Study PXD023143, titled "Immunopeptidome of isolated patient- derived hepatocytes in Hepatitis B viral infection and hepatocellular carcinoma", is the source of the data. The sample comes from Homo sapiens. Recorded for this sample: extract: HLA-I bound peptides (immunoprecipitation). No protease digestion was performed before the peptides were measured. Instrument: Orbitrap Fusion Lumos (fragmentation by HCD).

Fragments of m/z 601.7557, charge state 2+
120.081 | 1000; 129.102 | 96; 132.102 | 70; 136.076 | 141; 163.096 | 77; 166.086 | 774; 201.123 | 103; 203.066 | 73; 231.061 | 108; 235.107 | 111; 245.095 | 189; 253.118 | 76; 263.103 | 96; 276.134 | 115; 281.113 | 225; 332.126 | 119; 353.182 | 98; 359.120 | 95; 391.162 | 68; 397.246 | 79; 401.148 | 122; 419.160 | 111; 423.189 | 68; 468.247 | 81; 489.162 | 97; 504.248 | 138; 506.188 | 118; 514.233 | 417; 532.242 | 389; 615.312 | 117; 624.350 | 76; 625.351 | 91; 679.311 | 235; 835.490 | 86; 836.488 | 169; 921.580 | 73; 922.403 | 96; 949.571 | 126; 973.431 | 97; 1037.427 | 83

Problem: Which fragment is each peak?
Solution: immonium F 120.08 | y1 166.09 | int. SI 201.12 | int. DD-CO 203.07 | int. DD 231.06 | b2 245.10 | y2-H2O 263.10 | int. FQ 276.13 | y2 281.11 | b3 332.13 | int. QDD 359.12 | a4 391.16 | b4-H2O 401.15 | b4 419.16 | b5-CH4SO 468.25 | a5 504.25 | y4-H2O 506.19 | b5-H2O 514.23 | b5 532.24 | b6-CH4SO 615.31 | b6 679.31 | b8 922.40 | b9-CH4SO 973.43 | b9 1037.43

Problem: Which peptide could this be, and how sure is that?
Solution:
1. M[+15.9949]PSSIFQDDF, 99%